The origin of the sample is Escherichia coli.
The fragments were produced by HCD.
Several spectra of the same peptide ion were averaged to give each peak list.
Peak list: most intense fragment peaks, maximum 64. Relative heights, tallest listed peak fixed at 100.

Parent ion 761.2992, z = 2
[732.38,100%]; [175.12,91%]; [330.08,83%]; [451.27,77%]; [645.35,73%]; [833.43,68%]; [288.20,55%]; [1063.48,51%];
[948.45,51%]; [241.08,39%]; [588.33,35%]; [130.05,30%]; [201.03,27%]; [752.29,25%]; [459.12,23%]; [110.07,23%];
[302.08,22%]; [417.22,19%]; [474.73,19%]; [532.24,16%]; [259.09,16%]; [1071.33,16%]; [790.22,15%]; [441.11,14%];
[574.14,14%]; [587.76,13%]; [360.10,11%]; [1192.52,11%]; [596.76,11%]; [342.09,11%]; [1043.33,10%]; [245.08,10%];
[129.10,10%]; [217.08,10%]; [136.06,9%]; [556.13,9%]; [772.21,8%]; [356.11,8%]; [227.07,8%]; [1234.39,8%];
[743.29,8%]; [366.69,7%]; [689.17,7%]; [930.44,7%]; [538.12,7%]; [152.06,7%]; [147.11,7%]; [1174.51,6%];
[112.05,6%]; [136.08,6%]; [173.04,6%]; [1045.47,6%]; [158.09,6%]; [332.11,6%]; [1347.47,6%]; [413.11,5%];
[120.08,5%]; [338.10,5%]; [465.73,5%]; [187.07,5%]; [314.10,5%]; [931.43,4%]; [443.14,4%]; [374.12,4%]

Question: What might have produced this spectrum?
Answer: C(+39.99)GEEDDTSGHYLR
ID confidence: 99%
Next best: n/a

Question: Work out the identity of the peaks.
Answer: y_1 at 175.12, y_2 at 288.20, y_3 at 451.27, y_4 at 588.33, y_5 at 645.35, y_6 at 732.38, y_6++ at 366.69, y_7 at 833.43, y_7++ at 417.22, y_8 at 948.45, y_8++ at 474.73, y_9 at 1063.48, y_9++ at 532.24, y_10 at 1192.52, y_10++ at 596.76, b_2 at 201.03, b_3 at 330.08, b_4 at 459.12, b_5 at 574.14, b_6 at 689.17, b_7 at 790.22, b_10 at 1071.33, b_11 at 1234.39, b_12 at 1347.47, y_1-NH3 at 158.09, y_8-H2O at 930.44, y_8-NH3 at 931.43, y_8-H2O++ at 465.73, y_9-H2O at 1045.47, y_10-H2O at 1174.51, y_10-H2O++ at 587.76, b_4-H2O at 441.11, b_5-H2O at 556.13, b_7-H2O at 772.21, a_2 at 173.04, a_3 at 302.08, a_10 at 1043.33, p-H2O++ at 752.29, internal-GE at 187.07, internal-DT at 217.08, internal-ED-H2O at 227.07, internal-EE-H2O at 241.08, internal-ED at 245.08, internal-EE at 259.09, internal-DDT-H2O at 314.10, internal-DDT at 332.11, internal-EDD-H2O at 342.09, internal-EED-H2O at 356.11, internal-EDD at 360.10, internal-EED at 374.12, H immonium at 110.07, Y immonium at 136.08

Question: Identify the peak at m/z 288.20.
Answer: mz=288.20; ion=y_2; description=the last 2 residues (LR), charge 1+